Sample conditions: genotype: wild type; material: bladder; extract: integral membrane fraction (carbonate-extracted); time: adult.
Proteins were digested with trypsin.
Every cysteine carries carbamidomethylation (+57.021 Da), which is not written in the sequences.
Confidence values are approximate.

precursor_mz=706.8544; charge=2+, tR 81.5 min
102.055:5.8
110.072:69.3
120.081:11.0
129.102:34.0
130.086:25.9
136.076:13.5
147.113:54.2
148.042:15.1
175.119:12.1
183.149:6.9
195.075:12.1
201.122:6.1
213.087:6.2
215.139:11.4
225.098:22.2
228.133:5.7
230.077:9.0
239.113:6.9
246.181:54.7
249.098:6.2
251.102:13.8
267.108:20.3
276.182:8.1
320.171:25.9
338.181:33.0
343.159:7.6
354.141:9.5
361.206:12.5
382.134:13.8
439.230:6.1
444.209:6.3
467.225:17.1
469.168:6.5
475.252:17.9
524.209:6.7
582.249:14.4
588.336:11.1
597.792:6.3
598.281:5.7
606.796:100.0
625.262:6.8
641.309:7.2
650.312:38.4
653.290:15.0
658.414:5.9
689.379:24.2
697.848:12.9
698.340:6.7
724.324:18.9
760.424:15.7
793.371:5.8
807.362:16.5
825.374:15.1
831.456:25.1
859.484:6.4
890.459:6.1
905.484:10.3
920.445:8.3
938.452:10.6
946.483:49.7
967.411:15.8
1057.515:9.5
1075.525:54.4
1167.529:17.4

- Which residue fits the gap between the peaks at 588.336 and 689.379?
  The interval measures 101.043 and matches threonine (T), residue mass 101.048.

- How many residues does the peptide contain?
  13 residues.

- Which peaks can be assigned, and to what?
  102.055: imm E
110.072: imm H
129.102: y(1)-H2O+
130.086: y(1)-NH3+
147.113: y(1)+
201.122: b(2)+
215.139: TL internal
225.098: SH internal
228.133: LN internal
230.077: ND internal
239.113: HE-CO internal
246.181: y(2)+
249.098: HE-H2O internal
267.108: HE internal
320.171: b(3)-H2O+
338.181: b(3)+
343.159: LND internal
354.141: SHE internal
361.206: y(3)+
382.134: HED internal
439.230: a(4)+
444.209: TLND internal
467.225: b(4)+
469.168: SHED internal
475.252: y(4)+
582.249: b(5)+
588.336: y(5)+
597.792: y(11)-H2O++
598.281: y(11)-NH3++
606.796: y(11)++
641.309: y(12)-H2O++
650.312: y(12)++
653.290: b(6)+
689.379: y(6)+
697.848: p-H2O++
698.340: p-NH3++
724.324: b(7)+
760.424: y(7)+
807.362: b(8)-H2O+
825.374: b(8)+
831.456: y(8)+
920.445: b(9)-H2O+
938.452: b(9)+
946.483: y(9)+
1057.515: y(10)-H2O+
1075.525: y(10)+
1167.529: b(11)+

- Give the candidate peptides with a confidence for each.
  LSHEDAATLNDVK
Confidence: firm, 99%

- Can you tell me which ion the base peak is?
  m/z 606.796, ion y(11)++, the last 11 residues (HEDAATLNDVK), charge 2+.